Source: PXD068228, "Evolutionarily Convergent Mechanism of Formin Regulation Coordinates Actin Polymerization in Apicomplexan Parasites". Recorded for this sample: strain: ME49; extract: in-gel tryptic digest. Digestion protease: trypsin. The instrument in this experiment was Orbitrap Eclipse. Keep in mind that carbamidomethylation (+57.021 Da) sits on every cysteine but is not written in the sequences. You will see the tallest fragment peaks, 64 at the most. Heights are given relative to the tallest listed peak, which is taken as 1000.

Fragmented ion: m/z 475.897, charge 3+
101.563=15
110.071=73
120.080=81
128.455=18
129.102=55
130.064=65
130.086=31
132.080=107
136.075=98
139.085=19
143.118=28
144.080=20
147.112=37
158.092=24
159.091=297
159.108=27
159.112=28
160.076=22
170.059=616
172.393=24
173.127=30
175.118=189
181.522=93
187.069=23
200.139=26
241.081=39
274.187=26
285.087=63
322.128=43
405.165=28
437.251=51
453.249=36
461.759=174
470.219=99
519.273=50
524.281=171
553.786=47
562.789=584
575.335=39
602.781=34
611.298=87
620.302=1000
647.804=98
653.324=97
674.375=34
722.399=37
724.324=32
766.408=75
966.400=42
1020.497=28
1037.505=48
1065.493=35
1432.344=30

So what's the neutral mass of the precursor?
Result 1424.669 Da; calc: (m/z − 1.00728) × 3.

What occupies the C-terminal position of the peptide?
Arginine (R).

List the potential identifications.
* WDSDRLESYVR (prob. 0.99)

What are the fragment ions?
136.075 Imm-Y, 158.092 y1-NH3, 159.091 Imm-W, 175.118 y1, 274.187 y2, 322.128 b5-NH3^2+, 437.251 y3, 453.249 y7-NH3^2+, 461.759 y7^2+, 470.219 precursor-NH3^3+, 519.273 y8^2+, 524.281 y4, 553.786 y9-H2O^2+, 562.789 y9^2+, 611.298 y10-H2O^2+, 620.302 y10^2+, 653.324 y5, 766.408 y6